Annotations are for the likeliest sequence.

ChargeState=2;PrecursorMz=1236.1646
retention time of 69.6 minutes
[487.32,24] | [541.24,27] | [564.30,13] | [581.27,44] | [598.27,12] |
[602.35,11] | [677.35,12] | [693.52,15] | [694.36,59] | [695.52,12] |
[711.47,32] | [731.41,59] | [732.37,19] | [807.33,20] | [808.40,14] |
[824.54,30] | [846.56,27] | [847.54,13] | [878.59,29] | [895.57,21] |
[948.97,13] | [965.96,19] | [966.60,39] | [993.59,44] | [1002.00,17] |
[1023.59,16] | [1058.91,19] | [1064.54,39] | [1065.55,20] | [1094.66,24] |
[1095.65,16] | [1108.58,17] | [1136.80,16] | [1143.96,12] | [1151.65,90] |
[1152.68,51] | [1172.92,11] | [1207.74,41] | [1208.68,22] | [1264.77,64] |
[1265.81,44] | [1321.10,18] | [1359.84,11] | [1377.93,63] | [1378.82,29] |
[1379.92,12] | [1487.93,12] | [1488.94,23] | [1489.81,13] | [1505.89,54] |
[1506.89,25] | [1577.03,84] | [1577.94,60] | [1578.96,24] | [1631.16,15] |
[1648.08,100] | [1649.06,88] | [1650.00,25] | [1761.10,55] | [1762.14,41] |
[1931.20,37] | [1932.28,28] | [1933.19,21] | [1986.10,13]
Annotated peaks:
- y4, 487.32
- y5 +D, 602.35
- y6 +E, 731.41
- y7 +D, 846.56
- y8 +F, 993.59
- y9 +A, 1064.54
- y10 +S, 1151.65
- y11 +L, 1264.77
- y12 +I, 1377.93
- y13 +Q, 1505.89
- y14 +A, 1577.03
- y15 +A, 1648.08
- y16 +L, 1761.10
- y18 +GL, 1931.20
- y20++ +NA, 1058.91
- y22++ +AV, 1143.96
- b6, 541.24
- b7 +G, 598.27
- b8 +L, 711.47
- b9 +L, 824.54
- b10 +A, 895.57
- b11 +A, 966.60
- b12 +Q, 1094.66
- b13 +I, 1207.74
- y12-H2O, 1359.84
- y13-H2O, 1487.93
- y13-NH3, 1488.94
- b7-NH3, 581.27
- b8-H2O, 693.52
- b8-NH3, 694.36
- b10-NH3, 878.59
- b8-NH3 isotope, 695.52
- y6 isotope, 732.37
- y7 isotope, 847.54
- y9 isotope, 1065.55
- b12 isotope, 1095.65
- y10 isotope, 1152.68
- b13 isotope, 1208.68
- y11 isotope, 1265.81
- y12 isotope, 1378.82
- y13-NH3 isotope, 1489.81
- y13 isotope, 1506.89
- y14 isotope, 1577.94
- y15 isotope, 1649.06
- y16 isotope, 1762.14
- y18 isotope, 1932.28
First choice: (+57.02)-AGAVNAGLLAAQILSAFDEDLARK (very weak, 30%)
Neutral mass: 2470.315 Da

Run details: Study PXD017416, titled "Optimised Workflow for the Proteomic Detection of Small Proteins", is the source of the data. The sample derives from Bacillus subtilis subsp. subtilis str. 168. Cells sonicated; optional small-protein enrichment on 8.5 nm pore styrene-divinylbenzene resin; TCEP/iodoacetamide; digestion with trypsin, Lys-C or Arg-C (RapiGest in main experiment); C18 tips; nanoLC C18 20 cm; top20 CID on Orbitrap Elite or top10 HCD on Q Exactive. Cleavage enzyme: trypsin. Dissociation method: CID. The fragment scans are low resolution (about ±0.5 m/z).